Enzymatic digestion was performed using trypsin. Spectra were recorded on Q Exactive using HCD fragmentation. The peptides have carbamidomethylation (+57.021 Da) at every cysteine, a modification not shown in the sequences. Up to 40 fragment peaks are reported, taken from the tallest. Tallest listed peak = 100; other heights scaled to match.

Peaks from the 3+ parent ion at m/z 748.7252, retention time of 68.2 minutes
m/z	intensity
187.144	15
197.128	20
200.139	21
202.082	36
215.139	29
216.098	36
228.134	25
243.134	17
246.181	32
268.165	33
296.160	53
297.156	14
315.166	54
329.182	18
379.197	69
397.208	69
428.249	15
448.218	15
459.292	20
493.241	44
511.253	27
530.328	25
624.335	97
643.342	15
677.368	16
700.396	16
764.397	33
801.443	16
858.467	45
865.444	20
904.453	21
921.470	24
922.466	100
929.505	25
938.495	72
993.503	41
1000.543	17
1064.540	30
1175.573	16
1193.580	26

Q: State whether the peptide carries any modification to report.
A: Yes, the peptide has cyclisation to pyroglutamate on the N-terminus and oxidation on M17.

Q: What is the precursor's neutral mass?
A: Result 2243.154 Da; calc: (m/z − 1.00728) × 3.

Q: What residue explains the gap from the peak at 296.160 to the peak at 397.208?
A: The two peaks differ by 101.048; this matches threonine (T), residue mass 101.048.

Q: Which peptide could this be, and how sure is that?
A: (-17.03)-QALTNLSNLLEAAGTSM(+15.99)ANVVK (near certain, 99%)

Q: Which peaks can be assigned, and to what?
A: 922.466 y9 | 624.335 b6 | 938.495 b9 | 397.208 b4 | 379.197 b4-H2O | 315.166 int NLS | 296.160 b3 | 858.467 y9-CH4SO | 493.241 b5-H2O | 993.503 y10 | 202.082 int SN | 216.098 int TN | 764.397 y7 | 268.165 a3 | 246.181 y2 | 1064.540 y11 | 215.139 int LT | 511.253 b5 | 1193.580 y12 | 929.505 y10-CH4SO | 530.328 y5 | 228.134 int NL | 921.470 b9-NH3 | 904.453 y9-H2O | 200.139 int NL-CO | 865.444 y8 | 459.292 y4 | 197.128 int LT-H2O | 329.182 int LTN | 1000.543 y11-CH4SO | 243.134 int LE | 1175.573 y12-H2O | 700.396 y7-CH4SO | 801.443 y8-CH4SO | 677.368 y6 | 428.249 int LSNL | 187.144 int LT-CO | 297.156 int NLS-H2O

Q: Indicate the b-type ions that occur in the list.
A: b3, b4, b5, b6 and b9.

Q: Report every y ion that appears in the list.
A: y2, y4, y5, y6, y7, y8, y9, y10, y11 and y12.